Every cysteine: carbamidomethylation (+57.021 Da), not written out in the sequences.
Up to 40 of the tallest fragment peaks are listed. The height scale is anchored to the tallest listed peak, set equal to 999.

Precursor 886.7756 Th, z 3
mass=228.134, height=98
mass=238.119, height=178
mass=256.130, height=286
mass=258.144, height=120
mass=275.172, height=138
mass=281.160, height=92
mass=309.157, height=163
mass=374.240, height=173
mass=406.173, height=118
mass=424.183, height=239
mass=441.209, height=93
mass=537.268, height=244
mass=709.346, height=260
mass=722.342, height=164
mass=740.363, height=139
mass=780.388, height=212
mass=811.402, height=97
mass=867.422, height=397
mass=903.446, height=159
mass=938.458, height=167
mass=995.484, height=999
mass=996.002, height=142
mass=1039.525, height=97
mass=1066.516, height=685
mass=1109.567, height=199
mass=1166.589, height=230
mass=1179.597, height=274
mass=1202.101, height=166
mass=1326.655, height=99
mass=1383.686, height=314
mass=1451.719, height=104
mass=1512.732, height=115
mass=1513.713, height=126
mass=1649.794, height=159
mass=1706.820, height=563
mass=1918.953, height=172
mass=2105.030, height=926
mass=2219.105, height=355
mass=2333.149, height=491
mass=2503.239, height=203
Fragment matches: 228.13 a3; 238.12 b3-H2O; 256.13 b3; 258.14 y2-NH3; 275.17 y2; 309.16 b4-H2O; 374.24 y3; 424.18 b5-NH3; 441.21 b5; 537.27 b6-NH3; 709.35 y6; 722.34 b8-H2O; 740.36 b8; 780.39 y7; 867.42 y8; 903.45 y18++; 938.46 y9; 995.48 y10; 1066.52 y11; 1109.57 y22++; 1166.59 y23++; 1179.60 y12; 1202.10 y24++; 1383.69 y14; 1512.73 y15; 1649.79 y16; 1706.82 y17; 1918.95 y19; 2105.03 y21
Best candidate: GPTANIDAIVGHEGFLAGASAGYDVQK
P(correct): 99%
Mods: none | Elemental formula: C117H180N32O39 | Theoretical neutral mass: 2657.3085 Da | Mass error: -1.3 ppm | Explained intensity: 81% | Bond coverage: 19 of 26 | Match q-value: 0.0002 | Taxon: Sordaria macrospora | Residues whose order the peaks leave open: G1-T3, D7-A8, G14-F15, G22-D24, Q26-K27

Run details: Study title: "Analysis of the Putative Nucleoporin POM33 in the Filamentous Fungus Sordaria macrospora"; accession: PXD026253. Source organism: Sordaria macrospora. Experimental condition: material: mycelium; medium: biomalt maize medium (BMM), liquid; time: 3 days growth; extract: anti-TagRFP-T pulldown, in-gel tryptic digest. Proteins were cut into peptides with trypsin. What were the spectra measured on? Q Exactive HF. Fragment m/z values are singly charged equivalents where a charge could be assigned, and as recorded otherwise.